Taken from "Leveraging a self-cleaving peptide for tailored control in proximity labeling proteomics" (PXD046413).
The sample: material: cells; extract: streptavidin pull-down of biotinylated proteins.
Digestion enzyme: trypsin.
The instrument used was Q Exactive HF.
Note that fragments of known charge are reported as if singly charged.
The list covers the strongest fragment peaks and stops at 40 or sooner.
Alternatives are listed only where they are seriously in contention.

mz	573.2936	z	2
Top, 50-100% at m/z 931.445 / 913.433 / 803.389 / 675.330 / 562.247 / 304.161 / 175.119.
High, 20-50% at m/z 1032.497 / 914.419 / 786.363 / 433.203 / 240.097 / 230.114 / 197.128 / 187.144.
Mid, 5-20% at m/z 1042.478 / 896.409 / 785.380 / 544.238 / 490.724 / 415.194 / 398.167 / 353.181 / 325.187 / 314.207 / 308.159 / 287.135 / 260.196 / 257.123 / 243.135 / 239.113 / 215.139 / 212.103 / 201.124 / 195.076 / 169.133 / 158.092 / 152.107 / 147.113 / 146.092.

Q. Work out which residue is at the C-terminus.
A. Arginine, R.

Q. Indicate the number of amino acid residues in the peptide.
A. 9 amino acid residues.

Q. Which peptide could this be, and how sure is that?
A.
1) LTQQLEEER | firm

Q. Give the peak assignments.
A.
175.12: y1
304.16: y2
433.20: y3
562.25: y4
675.33: y5
803.39: y6
931.45: y7
1032.50: y8
215.14: b2
158.09: y1-NH3
287.14: y2-NH3
415.19: y3-H2O
544.24: y4-H2O
785.38: y6-H2O
786.36: y6-NH3
913.43: y7-H2O
914.42: y7-NH3
197.13: b2-H2O
325.19: b3-H2O
187.14: a2
212.10: internal TQ-H2O
230.11: internal TQ
243.14: internal LE
257.12: internal QQ

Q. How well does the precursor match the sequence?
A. The error is +0.2 ppm, given a calculated m/z of 573.2935.

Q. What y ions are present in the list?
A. y1, y2, y3, y4, y5, y6, y7 and y8.